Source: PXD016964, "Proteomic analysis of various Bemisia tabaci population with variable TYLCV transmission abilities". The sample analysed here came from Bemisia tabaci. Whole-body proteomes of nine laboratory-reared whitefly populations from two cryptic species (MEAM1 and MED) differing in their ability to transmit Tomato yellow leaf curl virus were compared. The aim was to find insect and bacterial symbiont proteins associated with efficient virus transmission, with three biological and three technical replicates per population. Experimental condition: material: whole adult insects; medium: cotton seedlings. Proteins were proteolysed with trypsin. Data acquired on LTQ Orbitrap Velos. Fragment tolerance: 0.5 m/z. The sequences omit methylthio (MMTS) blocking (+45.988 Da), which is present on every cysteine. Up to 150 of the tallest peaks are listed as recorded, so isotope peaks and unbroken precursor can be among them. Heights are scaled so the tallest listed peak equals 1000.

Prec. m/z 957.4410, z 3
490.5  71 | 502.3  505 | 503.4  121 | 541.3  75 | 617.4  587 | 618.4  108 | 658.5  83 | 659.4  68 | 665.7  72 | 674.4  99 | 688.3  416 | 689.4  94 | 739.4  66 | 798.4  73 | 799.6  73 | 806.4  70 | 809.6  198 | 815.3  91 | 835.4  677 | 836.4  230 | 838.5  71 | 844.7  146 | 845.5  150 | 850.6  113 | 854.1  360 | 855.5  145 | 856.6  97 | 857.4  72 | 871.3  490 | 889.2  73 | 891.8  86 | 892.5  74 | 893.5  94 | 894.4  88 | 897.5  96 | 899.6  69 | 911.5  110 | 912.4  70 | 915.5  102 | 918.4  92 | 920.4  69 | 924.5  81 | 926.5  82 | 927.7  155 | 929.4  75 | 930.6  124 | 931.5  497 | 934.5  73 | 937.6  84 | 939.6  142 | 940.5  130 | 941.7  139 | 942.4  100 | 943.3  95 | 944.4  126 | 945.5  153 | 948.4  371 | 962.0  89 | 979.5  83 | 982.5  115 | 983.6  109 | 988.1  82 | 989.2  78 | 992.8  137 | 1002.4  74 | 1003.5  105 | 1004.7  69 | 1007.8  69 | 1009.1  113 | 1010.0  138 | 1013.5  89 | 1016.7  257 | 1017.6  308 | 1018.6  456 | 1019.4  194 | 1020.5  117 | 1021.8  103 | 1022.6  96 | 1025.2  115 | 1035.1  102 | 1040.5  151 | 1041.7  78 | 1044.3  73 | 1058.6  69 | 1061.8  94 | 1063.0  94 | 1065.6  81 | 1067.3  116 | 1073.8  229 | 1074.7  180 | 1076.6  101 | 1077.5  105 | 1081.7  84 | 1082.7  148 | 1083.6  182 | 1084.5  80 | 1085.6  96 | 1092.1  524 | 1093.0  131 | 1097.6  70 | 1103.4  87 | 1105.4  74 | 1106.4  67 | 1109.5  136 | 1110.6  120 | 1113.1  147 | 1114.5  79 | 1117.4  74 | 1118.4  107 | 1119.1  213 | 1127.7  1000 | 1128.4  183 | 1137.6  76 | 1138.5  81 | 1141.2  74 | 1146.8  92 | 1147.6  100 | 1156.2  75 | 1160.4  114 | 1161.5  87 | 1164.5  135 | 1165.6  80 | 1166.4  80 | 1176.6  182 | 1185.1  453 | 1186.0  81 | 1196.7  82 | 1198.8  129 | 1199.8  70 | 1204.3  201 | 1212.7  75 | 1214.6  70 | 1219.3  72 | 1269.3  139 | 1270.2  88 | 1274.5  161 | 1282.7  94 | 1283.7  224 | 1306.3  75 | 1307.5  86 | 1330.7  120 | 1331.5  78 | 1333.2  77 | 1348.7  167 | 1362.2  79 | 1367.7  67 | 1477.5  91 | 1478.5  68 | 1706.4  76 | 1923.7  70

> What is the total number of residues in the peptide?
The peptide has 29 residues.

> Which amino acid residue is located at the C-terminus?
Arginine, symbol R.

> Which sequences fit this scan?
  GSGGSGANNLNSSNLFSAASEIFADPVMR	0.90

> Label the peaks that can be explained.
- b(24)^2, 1127.7
- y(7), 835.4
- y(5), 617.4
- b(23)^2, 1092.1
- y(4), 502.3
- y(8)-NH3, 931.5
- b(22)^2, 1018.6
- b(25)^2, 1185.1
- y(6), 688.3
- y(8), 948.4
- b(19)^2, 854.1
- y(7) iso1, 836.4
- b(28)^2, 1348.7
- y(10), 1164.5
- y(4) iso1, 503.4
- b(15), 1330.7
- y(5) iso1, 618.4
- y(9), 1077.5
- b(20)^2, 897.5
- y(6) iso1, 689.4
- b(16), 1477.5
- b(10), 815.3
- b(21)^2, 962.0
- b(13), 1103.4
- y(10) iso1, 1165.6
- b(15) iso1, 1331.5
- b(11), 929.4
- b(10)-NH3, 798.4
- b(15)^2, 665.7
- b(16) iso1, 1478.5
- b(16)^2, 739.4

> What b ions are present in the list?
b10, b11, b13, b15, b16, b19, b20, b21, b22, b23, b24, b25 and b28.

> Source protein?
SGTA homodimerisation domain-containing protein (BEMITA_LOCUS4629, A0A9P0A878), residues 273 to 301.